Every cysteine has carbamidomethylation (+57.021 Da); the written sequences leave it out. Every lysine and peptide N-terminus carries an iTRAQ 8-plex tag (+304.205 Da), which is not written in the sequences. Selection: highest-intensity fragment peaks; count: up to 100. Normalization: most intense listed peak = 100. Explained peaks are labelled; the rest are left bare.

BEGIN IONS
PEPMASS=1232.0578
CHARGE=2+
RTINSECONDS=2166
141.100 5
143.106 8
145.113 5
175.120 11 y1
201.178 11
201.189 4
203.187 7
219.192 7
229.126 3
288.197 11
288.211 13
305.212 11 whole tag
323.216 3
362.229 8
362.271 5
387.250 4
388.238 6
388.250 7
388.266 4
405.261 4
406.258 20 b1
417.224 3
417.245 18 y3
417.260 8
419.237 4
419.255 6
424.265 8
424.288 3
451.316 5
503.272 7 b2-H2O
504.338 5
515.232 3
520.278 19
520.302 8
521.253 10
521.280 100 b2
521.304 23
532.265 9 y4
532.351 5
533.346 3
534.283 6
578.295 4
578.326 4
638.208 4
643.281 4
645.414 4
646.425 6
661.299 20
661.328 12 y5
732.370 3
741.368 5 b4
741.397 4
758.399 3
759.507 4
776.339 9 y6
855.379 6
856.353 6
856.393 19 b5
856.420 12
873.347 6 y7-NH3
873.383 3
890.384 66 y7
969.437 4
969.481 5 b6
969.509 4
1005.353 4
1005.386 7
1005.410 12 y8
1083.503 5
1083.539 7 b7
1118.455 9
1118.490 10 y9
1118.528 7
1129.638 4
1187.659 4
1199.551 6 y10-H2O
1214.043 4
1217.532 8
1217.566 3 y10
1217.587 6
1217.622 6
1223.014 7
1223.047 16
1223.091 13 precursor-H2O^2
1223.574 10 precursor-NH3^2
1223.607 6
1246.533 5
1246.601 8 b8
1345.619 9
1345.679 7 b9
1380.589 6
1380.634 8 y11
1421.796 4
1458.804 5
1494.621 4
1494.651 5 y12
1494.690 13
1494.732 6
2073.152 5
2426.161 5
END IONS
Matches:
* TN(deam)GYDINYVLDNDEDEIR | probable
Modified residues: deamidation on N2
Formula: C98[13C]7H159N26[15N]O41
Theoretical neutral mass: 2462.1392 Da
Error: -15.5 ppm
Matched intensity: 44%
Bond coverage: 15 of 17

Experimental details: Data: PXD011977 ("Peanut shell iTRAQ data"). The sample material stems from Arachis hypogaea. Recorded for this sample: run type: fraction series; material: shell; extract: high-pH reversed-phase peptide fraction; itraq channels: mixed treatment conditions. Proteolysis was carried out with trypsin. Instrument: TripleTOF 5600.